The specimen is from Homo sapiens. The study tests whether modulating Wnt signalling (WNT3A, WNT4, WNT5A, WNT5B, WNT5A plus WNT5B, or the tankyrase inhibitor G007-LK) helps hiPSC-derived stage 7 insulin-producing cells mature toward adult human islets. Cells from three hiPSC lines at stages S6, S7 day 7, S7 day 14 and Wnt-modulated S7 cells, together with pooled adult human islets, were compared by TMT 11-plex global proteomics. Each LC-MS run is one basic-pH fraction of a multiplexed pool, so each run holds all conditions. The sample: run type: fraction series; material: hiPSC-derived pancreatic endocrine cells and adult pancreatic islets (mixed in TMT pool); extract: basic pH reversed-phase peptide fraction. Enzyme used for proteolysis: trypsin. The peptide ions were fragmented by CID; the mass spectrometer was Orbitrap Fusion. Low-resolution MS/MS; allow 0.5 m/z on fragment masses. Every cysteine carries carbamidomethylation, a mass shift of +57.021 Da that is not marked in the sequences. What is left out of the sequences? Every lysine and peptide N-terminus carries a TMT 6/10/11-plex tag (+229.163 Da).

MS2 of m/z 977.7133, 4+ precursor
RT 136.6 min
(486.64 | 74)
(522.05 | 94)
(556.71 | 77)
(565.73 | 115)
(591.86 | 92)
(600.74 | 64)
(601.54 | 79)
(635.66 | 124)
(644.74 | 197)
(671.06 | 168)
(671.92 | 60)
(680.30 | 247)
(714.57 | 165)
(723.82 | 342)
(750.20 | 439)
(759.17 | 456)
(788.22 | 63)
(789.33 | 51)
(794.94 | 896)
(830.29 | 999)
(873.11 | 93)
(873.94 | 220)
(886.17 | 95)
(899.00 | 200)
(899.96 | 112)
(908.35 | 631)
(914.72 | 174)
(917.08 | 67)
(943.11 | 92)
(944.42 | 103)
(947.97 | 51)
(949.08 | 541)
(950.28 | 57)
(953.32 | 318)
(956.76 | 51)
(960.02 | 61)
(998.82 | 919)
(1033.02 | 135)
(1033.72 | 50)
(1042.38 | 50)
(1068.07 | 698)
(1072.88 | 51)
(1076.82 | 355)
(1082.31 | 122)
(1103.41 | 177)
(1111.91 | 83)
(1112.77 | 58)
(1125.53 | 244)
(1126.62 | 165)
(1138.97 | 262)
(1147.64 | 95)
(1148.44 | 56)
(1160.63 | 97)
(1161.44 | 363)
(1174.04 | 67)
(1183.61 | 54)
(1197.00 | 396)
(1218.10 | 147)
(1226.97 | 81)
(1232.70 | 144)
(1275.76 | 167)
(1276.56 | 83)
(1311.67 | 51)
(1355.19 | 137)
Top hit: RSTAPSAAASASASAAASS[Phospho]PAGGGAEALELLEHCGVCR, probability 0.75
Peak annotations: 522.05 b9^2, 600.74 b11^2, 644.74 b12^2, 723.82 b14^2, 759.17 b15^2, 788.22 y6, 830.29 b17^2, 886.17 y16^2, 908.35 b19-H3PO4^2, 914.72 y17^2, 947.97 b19-H2O^2, 953.32 precursor-H3PO4^4, 998.82 y19^2, 1082.31 y20^2, 1125.53 y21^2 or y9-H2O, 1147.64 y23-H3PO4^2, 1161.44 y22^2, 1197.00 y23^2, 1226.97 b26^2 or y25-H3PO4^2, 1275.76 y25^2